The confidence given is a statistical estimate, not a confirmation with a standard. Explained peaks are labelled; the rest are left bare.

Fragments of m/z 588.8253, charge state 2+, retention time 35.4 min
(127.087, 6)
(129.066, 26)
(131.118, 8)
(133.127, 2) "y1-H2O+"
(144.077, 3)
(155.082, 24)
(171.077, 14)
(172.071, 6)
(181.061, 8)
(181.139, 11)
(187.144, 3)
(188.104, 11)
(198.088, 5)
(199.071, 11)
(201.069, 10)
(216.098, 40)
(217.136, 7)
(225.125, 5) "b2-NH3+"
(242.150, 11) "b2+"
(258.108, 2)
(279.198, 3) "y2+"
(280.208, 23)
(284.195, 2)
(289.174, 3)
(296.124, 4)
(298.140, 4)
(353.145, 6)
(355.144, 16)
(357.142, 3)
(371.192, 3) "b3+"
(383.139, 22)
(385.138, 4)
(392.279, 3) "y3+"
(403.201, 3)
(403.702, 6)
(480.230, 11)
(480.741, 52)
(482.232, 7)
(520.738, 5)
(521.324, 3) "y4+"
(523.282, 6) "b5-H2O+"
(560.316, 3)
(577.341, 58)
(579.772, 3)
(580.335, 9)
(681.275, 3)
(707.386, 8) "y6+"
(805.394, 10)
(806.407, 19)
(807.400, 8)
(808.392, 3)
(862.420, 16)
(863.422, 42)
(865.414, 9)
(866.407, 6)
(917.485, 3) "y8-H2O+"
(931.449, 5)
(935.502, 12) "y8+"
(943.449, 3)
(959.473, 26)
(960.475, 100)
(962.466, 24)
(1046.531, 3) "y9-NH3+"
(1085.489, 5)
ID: IQEVADELQK(+4.03) - probable, 85%
Modified residues: a SILAC label on K10
Error: +2.1 ppm
Bond coverage: 6 of 9
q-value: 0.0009

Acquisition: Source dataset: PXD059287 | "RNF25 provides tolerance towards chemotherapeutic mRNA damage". Sample: Homo sapiens. Sample details: strain: HAP1; material: cells; dose: 5 µM; time: 4 hours; extract: diGly (ubiquitin remnant) peptide enrichment. The protease here was trypsin. Instrument = Q Exactive Plus; fragmentation = HCD.